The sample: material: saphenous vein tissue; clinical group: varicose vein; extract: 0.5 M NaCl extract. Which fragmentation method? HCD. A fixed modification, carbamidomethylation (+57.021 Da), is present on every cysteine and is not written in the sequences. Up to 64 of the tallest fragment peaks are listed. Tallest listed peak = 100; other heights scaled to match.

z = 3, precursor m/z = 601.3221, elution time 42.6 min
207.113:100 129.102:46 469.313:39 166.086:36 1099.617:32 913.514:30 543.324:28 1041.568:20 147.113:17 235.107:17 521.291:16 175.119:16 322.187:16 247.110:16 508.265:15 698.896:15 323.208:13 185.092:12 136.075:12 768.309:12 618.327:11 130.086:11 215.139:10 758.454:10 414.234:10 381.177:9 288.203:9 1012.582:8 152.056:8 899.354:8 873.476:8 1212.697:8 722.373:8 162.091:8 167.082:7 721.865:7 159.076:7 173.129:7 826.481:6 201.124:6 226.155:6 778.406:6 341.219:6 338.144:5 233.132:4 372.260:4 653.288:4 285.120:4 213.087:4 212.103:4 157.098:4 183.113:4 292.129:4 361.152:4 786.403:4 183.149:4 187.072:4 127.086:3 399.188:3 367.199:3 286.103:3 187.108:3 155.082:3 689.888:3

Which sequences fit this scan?
SFGNPSISVSTQQPPKK - confident

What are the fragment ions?
129.102 is y1-H2O, 130.086 is y1-NH3, 147.113 is y1, 207.113 is a2, 235.107 is b2, 292.129 is b3, 323.208 is internal PPK, 372.260 is y3, 469.313 is y4, 689.888 is y13-H2O^2+, 698.896 is y13^2+, 826.481 is y7, 913.514 is y8, 1012.582 is y9, 1099.617 is y10, 1212.697 is y11

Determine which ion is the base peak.
The signal at m/z 207.113 is annotated a2: the first 2 residues (SF), charge 1+, minus CO.